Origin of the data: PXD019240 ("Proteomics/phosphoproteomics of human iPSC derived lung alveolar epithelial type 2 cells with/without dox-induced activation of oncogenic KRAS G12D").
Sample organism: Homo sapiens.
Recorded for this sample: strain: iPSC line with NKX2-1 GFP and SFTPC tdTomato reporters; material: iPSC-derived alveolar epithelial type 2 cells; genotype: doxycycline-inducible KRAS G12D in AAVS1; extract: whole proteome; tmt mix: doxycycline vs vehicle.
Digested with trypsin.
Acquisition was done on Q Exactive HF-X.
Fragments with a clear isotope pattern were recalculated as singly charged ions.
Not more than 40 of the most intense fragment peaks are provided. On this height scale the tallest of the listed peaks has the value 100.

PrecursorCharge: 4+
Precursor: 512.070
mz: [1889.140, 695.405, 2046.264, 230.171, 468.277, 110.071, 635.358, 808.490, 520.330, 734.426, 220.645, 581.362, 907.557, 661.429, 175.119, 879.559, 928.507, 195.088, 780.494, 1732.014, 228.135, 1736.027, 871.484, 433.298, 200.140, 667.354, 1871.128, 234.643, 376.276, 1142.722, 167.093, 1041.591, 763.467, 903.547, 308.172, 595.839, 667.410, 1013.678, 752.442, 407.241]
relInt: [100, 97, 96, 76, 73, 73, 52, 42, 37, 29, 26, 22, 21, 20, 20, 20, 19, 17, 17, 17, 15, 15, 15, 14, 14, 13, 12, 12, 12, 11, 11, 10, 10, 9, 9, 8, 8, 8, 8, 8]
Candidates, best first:
1. [TMT6plex]-EIALK[TMT6plex]ELEK[TMT6plex]ER	0.90
Mods: a TMT 6/10/11-plex tag on the N-terminus, a TMT 6/10/11-plex tag on K5 and a TMT 6/10/11-plex tag on K9
Molecular formula: C83[13C]12H164N19[15N]3O26
Calculated mass: 2044.2501 Da
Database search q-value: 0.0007
Protein match: Butyrophilin subfamily 2 member A1 (BTN2A1, Q7KYR7)
Protein positions: 291-301
Species: Homo sapiens
Measured neutral mass: 2044.251 Da
Residues whose order the peaks leave open: E1-K5, L7-E10
Interpreted peaks:
y1+	175.12
y5+	903.55
b5+	1013.68
b6+	1142.72
whole tag	230.17